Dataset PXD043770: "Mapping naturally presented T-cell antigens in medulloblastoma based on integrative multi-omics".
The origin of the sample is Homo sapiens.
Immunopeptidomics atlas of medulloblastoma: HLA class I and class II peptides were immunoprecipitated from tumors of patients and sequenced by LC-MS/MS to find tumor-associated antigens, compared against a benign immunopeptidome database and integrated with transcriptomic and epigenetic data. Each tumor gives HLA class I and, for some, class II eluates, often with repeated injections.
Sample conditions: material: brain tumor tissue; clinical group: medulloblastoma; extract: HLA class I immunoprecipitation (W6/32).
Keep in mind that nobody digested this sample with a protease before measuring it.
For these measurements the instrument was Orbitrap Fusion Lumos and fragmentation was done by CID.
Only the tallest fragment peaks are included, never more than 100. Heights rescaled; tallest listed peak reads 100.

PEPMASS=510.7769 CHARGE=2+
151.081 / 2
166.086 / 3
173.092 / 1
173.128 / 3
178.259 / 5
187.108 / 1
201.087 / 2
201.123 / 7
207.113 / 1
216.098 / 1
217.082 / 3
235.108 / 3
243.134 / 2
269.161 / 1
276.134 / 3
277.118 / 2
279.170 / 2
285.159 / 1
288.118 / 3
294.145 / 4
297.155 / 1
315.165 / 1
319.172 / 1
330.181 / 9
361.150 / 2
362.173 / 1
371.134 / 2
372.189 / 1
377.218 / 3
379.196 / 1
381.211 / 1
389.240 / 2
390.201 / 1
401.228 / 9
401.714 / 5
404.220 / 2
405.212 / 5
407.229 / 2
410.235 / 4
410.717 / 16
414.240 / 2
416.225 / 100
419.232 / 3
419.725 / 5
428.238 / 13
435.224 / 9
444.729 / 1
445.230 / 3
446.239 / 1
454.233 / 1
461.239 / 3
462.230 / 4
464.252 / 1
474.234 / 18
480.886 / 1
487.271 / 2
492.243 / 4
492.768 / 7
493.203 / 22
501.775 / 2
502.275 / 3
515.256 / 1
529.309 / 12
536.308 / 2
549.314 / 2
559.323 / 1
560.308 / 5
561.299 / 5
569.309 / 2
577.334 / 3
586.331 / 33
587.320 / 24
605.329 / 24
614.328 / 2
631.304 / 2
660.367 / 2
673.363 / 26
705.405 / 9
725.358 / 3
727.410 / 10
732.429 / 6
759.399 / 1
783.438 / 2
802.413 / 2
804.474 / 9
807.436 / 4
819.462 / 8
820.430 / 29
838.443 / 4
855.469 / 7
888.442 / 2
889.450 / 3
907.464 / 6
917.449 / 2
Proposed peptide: ISFSGLPSGR
Reliability: 99%
Other candidates: none in contention
Mods: none
Chemical formula: C45H73N13O14
Calculated mass: 1019.5400 Da
Bond coverage: 7 of 9
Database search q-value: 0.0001
From protein: mRNA decay activator protein ZFP36 (ZFP36, P26651)
Residues: 185-194
Species: Homo sapiens
Measured neutral mass: 1019.539 Da
Interpreted peaks:
a2: 173.128
b2: 201.123
int SF-CO: 207.113
int SF: 235.108
y6-NH3++: 285.159
y3: 319.172
b3-H2O: 330.181
y8-H2O++: 401.714
int FSGL: 405.212
a4: 407.229
y8++: 410.717
y4: 416.225
b4: 435.224
y9-H2O++: 445.230
y9++: 454.233
a5: 464.252
b5-H2O: 474.234
b5: 492.243
precursor-H2O++: 501.775
y5: 529.309
y6-NH3: 569.309
a6: 577.334
y6: 586.331
b6-H2O: 587.320
b6: 605.329
y7: 673.363
y8-H2O: 802.413
y8: 820.430
y9-H2O: 889.450
y9: 907.464
Apparently also in the isolation window: AESPVFKEL, 2+, precursor 510.27. Ions: b2 201.087, b3 288.118, y3 389.240, y4 536.308, b6 631.304, y6 732.429, b7 759.399, y7 819.462, b8 888.442